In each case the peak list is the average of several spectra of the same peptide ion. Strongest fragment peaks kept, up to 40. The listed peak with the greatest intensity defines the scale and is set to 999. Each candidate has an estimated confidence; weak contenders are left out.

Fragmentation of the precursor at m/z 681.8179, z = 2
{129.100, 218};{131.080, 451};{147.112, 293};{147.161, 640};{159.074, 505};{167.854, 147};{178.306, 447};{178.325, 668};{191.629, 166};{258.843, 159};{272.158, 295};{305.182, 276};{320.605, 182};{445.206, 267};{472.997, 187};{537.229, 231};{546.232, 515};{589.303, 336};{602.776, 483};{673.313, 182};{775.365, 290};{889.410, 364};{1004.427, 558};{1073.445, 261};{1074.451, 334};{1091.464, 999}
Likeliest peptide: SALSDNGEHFSAK, 0.99
Mods: none | Formula: C57H87N17O22 | Calculated mass: 1361.6212 Da | Backbone bonds with an ion: 8 of 12 | Taxon: Escherichia coli
Peak assignments:
129.100	y_1-H2O
131.080	a_2
147.112	y_1
159.074	b_2
272.158	b_3
305.182	y_3
445.206	y_8^2
537.229	y_10-H2O^2
546.232	y_10^2
589.303	y_5
602.776	y_11^2
775.365	y_7
889.410	y_8
1004.427	y_9
1073.445	y_10-H2O
1074.451	y_10-NH3
1091.464	y_10

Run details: The material is from Escherichia coli. Fragmentation: HCD.